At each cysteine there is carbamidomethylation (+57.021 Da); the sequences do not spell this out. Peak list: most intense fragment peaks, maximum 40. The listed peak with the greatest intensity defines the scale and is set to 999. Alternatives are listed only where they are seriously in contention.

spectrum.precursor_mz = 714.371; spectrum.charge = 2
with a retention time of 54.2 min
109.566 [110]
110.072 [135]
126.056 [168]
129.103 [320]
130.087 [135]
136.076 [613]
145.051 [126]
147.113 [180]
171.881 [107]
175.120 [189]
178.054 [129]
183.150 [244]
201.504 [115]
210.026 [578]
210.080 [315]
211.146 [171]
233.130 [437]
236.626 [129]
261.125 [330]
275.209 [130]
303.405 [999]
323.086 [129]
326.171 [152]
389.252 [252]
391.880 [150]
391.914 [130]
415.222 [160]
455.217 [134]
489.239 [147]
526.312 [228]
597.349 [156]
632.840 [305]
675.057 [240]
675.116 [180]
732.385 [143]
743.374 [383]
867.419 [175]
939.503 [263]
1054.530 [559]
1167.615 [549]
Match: YPLDENVAHNKK
Certainty: secure
Competing matches: none
Monoisotopic mass: 1426.7205 Da | Intensity explained: 54% | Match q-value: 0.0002 | Measured neutral mass: 1426.727 Da
Fragment ions:
109.566 [110] unassigned
110.072 [135] imm(H)
126.056 [168] unassigned
129.103 [320] y1-H2O
130.087 [135] y1-NH3
136.076 [613] imm(Y)
145.051 [126] unassigned
147.113 [180] y1
171.881 [107] unassigned
175.120 [189] unassigned
178.054 [129] unassigned
183.150 [244] internal PL-CO
201.504 [115] unassigned
210.026 [578] unassigned
210.080 [315] unassigned
211.146 [171] internal PL
233.130 [437] a2
236.626 [129] unassigned
261.125 [330] b2
275.209 [130] y2
303.405 [999] unassigned
323.086 [129] unassigned
326.171 [152] internal PLD
389.252 [252] y3
391.880 [150] unassigned
391.914 [130] unassigned
415.222 [160] unassigned
455.217 [134] internal PLDE
489.239 [147] b4
526.312 [228] y4
597.349 [156] y5
632.840 [305] y11(2+)
675.057 [240] unassigned
675.116 [180] unassigned
732.385 [143] unassigned
743.374 [383] unassigned
867.419 [175] unassigned
939.503 [263] y8
1054.530 [559] y9
1167.615 [549] y10

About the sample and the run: This sample is of Drosophila melanogaster origin. Proteins were proteolysed with trypsin. Precursor fragmentation: HCD.